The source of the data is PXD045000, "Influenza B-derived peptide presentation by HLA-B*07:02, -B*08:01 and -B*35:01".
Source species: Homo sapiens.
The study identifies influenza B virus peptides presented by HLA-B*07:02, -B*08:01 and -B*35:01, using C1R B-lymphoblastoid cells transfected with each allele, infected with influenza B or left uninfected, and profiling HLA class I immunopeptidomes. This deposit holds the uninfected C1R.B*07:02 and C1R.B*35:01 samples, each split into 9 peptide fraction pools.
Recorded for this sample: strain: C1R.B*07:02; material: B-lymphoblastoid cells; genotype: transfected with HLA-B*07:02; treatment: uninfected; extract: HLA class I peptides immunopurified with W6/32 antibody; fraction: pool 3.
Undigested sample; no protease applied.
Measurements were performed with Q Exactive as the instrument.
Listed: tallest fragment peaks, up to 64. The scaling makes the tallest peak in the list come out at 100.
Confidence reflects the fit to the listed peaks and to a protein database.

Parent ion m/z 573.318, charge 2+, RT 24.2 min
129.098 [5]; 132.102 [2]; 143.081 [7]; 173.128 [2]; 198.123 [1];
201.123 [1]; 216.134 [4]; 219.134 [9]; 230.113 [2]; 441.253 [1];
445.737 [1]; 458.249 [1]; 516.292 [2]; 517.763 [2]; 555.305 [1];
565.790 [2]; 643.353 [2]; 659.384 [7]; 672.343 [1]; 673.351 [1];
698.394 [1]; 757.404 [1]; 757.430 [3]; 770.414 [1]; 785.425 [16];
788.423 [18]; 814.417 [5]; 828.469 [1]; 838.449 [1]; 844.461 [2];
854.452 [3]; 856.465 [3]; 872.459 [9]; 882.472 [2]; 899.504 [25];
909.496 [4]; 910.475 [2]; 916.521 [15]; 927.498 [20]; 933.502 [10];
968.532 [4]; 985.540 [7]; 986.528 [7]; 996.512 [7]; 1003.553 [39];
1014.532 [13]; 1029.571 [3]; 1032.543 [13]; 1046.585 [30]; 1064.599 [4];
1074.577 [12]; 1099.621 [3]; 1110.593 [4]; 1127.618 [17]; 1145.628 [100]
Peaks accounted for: y1 +L = 132.102 | y2 +S = 219.134 | y6 = 659.384 | y7 +E = 788.423 | y8 +K = 916.521 | y9 +S = 1003.553 | b2 +AA = 143.081 | b3 +S = 230.113 | b6 +KER = 643.353 | b8 +NG = 814.417 | b9 +L = 927.498 | b10 +S = 1014.532 | y2-H2O = 201.123 | y7-H2O = 770.414 | y9-H2O = 985.540 | y9-NH3 = 986.528 | b9-H2O = 909.496 | b9-NH3 = 910.475 | a9 = 899.504 | precursor = 1145.628 | int. SK-H2O = 198.123 | int. SK = 216.134
Best hit: AASKERNGLSL
Reliability: 99%
Elemental formula: C47H84N16O17
Intensity explained: 63%
Protein's organism: Homo sapiens
Measured neutral mass: 1144.621 Da
Residues whose order the peaks leave open: N7-G8